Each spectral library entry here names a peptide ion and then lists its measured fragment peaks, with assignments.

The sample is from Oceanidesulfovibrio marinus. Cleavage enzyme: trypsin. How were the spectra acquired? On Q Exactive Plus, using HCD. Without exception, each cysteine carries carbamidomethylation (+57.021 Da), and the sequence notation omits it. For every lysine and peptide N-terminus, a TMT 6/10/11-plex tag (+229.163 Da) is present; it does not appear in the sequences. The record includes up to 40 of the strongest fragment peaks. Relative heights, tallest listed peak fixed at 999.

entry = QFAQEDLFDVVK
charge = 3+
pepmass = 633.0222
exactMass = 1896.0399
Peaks
101.07(45) [Q immonium]
102.06(37) [E immonium]
110.07(34)
120.08(576) [F immonium]
136.08(113)
159.09(57)
187.11(61)
201.12(73) [internal DL-CO]
227.07(63) [internal ED-H2O]
229.12(54) [internal DL]
230.17(192) [intact tag]
241.08(38)
245.08(136) [internal ED]
248.18(38)
258.11(40) [internal QE]
263.10(113) [internal FD]
288.67(93)
352.70(69)
356.11(41)
358.23(107) [b1]
373.14(78) [internal QED]
376.19(64) [internal DLF]
376.28(823) [y1]
417.22(68)
474.34(38)
474.73(71)
475.34(999) [y2]
505.29(148) [b2]
531.33(52)
574.41(270) [y3]
576.33(321) [b3]
585.89(64)
689.44(373) [y4]
699.45(45)
704.39(263) [b4]
833.43(89) [b5]
836.51(142) [y5]
948.46(714) [b6]
1061.55(204) [b7]
1323.64(83) [b9]
Probability correct: 99%

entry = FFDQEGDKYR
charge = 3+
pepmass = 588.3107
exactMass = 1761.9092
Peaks
102.06(81) [E immonium]
112.09(63) [R-NH3 immonium]
120.08(66) [F immonium]
136.08(154) [Y immonium]
158.09(92) [y1-NH3]
175.12(505) [y1]
220.42(304)
230.17(488) [intact tag]
301.67(81)
321.15(105) [y2-NH3]
338.18(69) [y2]
347.72(64)
348.22(933) [y3 2+]
349.24(87) [a1]
377.24(217) [b1]
397.22(60) [y4-NH3 2+]
434.25(590) [y5 2+]
524.31(147) [b2]
530.31(67) [internal GDK]
553.79(159) [y7-H2O 2+]
554.29(266) [y7-NH3 2+]
562.80(889) [y7 2+]
582.64(109) [parent-NH3 3+]
639.33(999) [b3]
656.36(97)
678.41(68) [y3-NH3]
693.85(140) [y9 2+]
694.35(144) [y9 2+ 13C]
695.44(62) [y3]
713.37(159) [b8 2+]
767.38(287)
780.91(71)
794.39(90)
794.90(163) [b9 2+]
795.89(93)
802.90(450)
803.40(739)
850.46(77) [y5-NH3]
896.43(165) [b5]
1068.48(183) [b7]
Probability correct: 99%

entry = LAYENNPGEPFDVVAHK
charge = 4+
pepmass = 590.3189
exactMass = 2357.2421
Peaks
102.06(57) [E immonium]
110.07(46) [H immonium]
120.08(55) [F immonium]
136.08(92) [Y immonium]
155.08(84) [internal PG]
175.12(79)
230.17(123) [intact tag]
257.17(79) [y2 2+]
284.12(108) [internal PGE]
292.69(43) [y3 2+]
331.25(33)
343.25(59) [b1]
360.15(101) [internal PFD]
376.27(195) [y1]
414.29(155) [b2]
422.18(77)
449.27(37) [y6 2+]
459.22(70) [internal PFDV]
475.60(64) [y11 3+]
513.33(179) [y2]
544.83(72)
568.99(50)
569.32(999)
571.33(254) [y8 2+]
576.83(62)
577.36(158) [b3]
584.37(191) [y3]
584.65(47)
618.29(99)
626.85(34) [y9-H2O 2+]
664.36(60) [y10 2+]
683.44(102) [y4]
706.40(130) [b4]
712.89(102) [y11 2+]
759.43(69)
775.42(30)
782.51(31) [y5]
820.44(113) [b5]
917.46(45) [b6-NH3]
934.48(67) [b6]
Probability correct: 99%